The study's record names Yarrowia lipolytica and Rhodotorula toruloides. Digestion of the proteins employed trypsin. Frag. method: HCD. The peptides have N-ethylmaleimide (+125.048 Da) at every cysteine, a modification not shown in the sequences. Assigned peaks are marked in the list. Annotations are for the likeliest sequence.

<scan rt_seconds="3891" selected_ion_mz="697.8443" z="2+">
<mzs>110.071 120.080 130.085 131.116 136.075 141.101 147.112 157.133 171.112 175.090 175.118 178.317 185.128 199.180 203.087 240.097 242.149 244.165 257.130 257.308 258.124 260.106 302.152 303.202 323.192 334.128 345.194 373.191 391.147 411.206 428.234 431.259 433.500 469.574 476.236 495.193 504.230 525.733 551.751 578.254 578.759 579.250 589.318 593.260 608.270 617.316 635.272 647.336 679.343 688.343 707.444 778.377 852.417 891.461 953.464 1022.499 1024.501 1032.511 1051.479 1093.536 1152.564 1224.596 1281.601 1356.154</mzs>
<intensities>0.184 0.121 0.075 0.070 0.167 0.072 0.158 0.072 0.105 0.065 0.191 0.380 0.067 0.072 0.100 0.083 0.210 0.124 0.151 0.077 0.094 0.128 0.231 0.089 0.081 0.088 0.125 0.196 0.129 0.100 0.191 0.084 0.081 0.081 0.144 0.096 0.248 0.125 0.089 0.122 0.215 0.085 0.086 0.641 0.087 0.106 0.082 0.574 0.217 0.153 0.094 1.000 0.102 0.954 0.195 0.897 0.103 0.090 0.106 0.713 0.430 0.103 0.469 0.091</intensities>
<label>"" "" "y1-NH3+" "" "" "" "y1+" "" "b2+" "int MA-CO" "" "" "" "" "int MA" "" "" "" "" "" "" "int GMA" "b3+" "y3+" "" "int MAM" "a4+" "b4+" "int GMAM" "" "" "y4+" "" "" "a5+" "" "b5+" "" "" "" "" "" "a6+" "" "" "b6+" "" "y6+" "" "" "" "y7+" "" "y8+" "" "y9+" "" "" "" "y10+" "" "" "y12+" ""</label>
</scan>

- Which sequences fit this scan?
  - IGMAMLMSEQGVK - confident, 99%

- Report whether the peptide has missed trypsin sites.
  No site was missed.